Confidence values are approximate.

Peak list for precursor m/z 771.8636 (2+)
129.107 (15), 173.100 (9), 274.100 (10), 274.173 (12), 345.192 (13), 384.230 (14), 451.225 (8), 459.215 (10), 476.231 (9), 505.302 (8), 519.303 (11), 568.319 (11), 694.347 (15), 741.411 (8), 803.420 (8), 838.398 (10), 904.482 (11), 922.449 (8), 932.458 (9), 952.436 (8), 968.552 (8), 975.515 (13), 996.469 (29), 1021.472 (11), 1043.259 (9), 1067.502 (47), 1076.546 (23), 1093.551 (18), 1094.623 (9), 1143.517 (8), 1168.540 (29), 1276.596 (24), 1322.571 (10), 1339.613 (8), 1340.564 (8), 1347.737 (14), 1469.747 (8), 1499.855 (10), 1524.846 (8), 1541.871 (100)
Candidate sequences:
1. NIRYM[Oxidation]SGGTATGDAI: 99%
PTMs: oxidation on M5
Chemical formula: C63H103N19O24S
Theoretical neutral mass: 1541.7144 Da
Explained intensity: 34%
Backbone bonds with an ion: 7 of 14
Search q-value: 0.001
Measured neutral mass: 1541.713 Da
Order not fixed by the main ion series: N1-R3, Y4-M5, S6-G7, G8-T9, G12-D13, A14-I15
Peak identities: 1067.50 b10, 996.47 b9, 1168.54 b11, 1276.60 b13-CH4SO, 694.35 b5, 384.23 b3, 838.40 b7, 1322.57 b13-H2O, 476.23 y5, 932.46 b9-CH4SO, 1340.56 b13

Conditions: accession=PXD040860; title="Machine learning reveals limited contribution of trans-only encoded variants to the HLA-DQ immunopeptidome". The sample was taken from Homo sapiens. Experimental condition: run type: fraction series; strain: IHW09043; material: HLA-homozygous B lymphoblastoid cells; medium: RPMI with 15% fetal bovine serum and sodium pyruvate; extract: HLA-DQ-bound peptides (SPVL3 antibody affinity eluate); fraction: RP-HPLC fraction 20. No digest: the peptides were measured without adding a protease. These spectra were measured on TripleTOF 5600.